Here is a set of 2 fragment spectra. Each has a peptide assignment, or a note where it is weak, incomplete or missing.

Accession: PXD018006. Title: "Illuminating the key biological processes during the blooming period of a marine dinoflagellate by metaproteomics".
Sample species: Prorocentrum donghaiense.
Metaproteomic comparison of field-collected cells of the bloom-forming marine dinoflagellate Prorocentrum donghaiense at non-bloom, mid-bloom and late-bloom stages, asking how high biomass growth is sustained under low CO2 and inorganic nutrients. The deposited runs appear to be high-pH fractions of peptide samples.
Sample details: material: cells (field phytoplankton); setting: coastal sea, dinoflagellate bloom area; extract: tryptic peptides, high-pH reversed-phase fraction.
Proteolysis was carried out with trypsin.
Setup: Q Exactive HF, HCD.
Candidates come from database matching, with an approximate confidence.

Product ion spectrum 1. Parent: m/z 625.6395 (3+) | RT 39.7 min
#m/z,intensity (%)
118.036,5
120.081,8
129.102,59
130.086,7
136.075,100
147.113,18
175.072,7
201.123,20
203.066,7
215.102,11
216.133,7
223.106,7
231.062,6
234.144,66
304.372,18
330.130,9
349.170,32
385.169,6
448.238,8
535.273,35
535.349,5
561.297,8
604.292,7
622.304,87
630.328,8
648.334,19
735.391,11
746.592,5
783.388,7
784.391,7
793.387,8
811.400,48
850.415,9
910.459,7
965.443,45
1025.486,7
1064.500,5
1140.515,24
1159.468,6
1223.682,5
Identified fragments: 120.08 = Imm-F | 129.10 = y1-H2O | 130.09 = y1-NH3 | 136.08 = Imm-Y | 147.11 = y1 | 175.07 = int SS | 201.12 = int LS | 203.07 = int DS | 215.10 = int VD | 216.13 = y2-H2O | 231.06 = int DD | 234.14 = y2 | 330.13 = int VDD | 349.17 = y3 | 448.24 = y4 | 535.27 = y5 | 561.30 = b5 | 604.29 = y6-H2O | 622.30 = y6 | 630.33 = b6-H2O | 648.33 = b6 | 735.39 = y7 | 793.39 = b7-H2O | 811.40 = b7 | 850.42 = y8 | 910.46 = b8 | 965.44 = y9 | 1025.49 = b9 | 1064.50 = y10 | 1140.52 = b10
Match: KIGFDSYVDDLSSVDSK, moderate, 75%; alternatively anything else, very low, 25%

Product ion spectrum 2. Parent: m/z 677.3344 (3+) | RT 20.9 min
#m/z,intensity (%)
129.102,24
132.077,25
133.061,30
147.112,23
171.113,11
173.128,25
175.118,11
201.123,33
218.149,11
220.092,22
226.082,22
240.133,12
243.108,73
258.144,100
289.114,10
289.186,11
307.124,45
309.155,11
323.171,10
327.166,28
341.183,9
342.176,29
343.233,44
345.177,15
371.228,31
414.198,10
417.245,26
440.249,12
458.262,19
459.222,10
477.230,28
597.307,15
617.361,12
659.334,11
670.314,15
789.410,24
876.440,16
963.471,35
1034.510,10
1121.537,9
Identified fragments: 129.10 = y1-H2O | 147.11 = y1 | 201.12 = y2-NH3 | 218.15 = y2 | 226.08 = b2-NH3 | 240.13 = int PAA | 243.11 = b2 | 258.14 = int SIG | 289.19 = y3 | 323.17 = int PGPA | 327.17 = int PAAS | 342.18 = b3 | 417.25 = y5 | 617.36 = y7 | 670.31 = b7 | 789.41 = y9 | 876.44 = y10 | 963.47 = y11 | 1034.51 = y12 | 1121.54 = y13
Match: NQVSSPGPAASASSGDSIGAAAK, moderate, 75%; alternatively anything else, very low, 25%